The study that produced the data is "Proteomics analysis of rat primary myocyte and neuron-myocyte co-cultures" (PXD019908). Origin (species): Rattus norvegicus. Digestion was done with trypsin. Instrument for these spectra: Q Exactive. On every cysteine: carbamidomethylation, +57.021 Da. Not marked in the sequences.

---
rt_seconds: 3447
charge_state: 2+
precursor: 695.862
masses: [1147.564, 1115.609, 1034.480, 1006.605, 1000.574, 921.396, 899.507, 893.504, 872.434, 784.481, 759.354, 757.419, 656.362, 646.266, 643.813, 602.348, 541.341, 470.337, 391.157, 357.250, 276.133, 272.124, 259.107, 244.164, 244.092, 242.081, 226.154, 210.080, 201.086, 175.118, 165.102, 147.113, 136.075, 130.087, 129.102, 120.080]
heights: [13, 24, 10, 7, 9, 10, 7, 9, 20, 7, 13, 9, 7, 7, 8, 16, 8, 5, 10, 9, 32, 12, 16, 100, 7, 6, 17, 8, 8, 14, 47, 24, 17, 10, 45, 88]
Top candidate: FQDTDGKELLPK
P(correct): 99%
Mods: none
Chemical formula: C62H99N15O21
Backbone bonds with an ion: 8 of 11
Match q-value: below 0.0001
Precursor neutral mass: 1389.709 Da
Peak annotations:
120.080  imm F
129.102  y1-H2O
130.087  y1-NH3
147.113  y1
226.154  y2-H2O
244.092  internal QD
244.164  y2
259.107  b2-NH3
276.133  b2
357.250  y3
391.157  b3
470.337  y4
784.481  y7
899.507  y8
921.396  b8
1000.574  y9
1034.480  b9
1115.609  y10
1147.564  b10